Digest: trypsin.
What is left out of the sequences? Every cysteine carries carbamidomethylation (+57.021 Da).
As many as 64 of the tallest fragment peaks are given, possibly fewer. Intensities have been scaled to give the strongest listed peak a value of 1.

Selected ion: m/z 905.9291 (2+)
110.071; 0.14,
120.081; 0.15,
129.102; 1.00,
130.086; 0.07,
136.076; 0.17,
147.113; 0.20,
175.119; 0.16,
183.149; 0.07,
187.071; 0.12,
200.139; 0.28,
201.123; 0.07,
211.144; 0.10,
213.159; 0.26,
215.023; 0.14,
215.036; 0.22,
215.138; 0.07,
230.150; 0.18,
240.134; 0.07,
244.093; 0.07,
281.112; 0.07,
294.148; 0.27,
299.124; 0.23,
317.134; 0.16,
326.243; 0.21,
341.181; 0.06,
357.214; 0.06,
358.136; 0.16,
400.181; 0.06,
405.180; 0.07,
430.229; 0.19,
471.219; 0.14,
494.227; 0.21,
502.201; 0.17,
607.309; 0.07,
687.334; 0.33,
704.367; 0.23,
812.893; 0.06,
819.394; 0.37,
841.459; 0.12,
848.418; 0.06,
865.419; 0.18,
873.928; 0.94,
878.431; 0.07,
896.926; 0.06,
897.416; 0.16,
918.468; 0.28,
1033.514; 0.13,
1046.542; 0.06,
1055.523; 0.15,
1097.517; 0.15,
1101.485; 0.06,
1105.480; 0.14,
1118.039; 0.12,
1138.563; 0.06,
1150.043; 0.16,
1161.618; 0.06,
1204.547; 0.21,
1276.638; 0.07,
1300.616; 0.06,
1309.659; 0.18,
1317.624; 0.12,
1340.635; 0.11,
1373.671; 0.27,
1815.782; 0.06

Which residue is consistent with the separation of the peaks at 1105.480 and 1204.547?
gap=99.067; residue=valine (V); residue mass=99.068

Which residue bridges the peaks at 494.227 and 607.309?
Gap: 113.082 | Match: leucine or isoleucine (L/I) | Residue mass: 113.084

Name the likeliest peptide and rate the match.
DAGNLDKFDEVIAEM[Oxidation]K
Match confidence: confident, 99%
Close rivals: -

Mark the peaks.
{"y1": 147.113, "y2": 294.148, "y4": 494.227, "y5": 607.309, "y9": 1097.517, "y11": 1340.635, "y14^2": 812.893, "y15^2": 848.418, "b2": 187.071, "b3": 244.093, "b4": 358.136, "b5": 471.219, "b10": 1105.480, "b11": 1204.547, "b12": 1317.624, "y1-H2O": 129.102, "y1-NH3": 130.086, "y2-CH4SO": 230.150, "y3-H2O": 405.180, "y4-CH4SO": 430.229, "y9-CH4SO": 1033.514, "y10-CH4SO": 1161.618, "y11-CH4SO": 1276.638, "b12-NH3": 1300.616, "precursor-CH4SO^2": 873.928, "precursor-H2O^2": 896.926, "precursor-NH3^2": 897.416, "internal-LDK": 357.214, "internal-GNLD": 400.181, "imm(F)": 120.081}

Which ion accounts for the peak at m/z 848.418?
For m/z 848.418, the assignment is y15^2: the last 15 residues (AGNLDKFDEVIAEMK), charge 2+.

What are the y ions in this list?
y1, y2, y4, y5, y9, y11, y14 and y15.

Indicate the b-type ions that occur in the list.
b2, b3, b4, b5, b10, b11 and b12.

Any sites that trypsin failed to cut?
missed=1; after K7.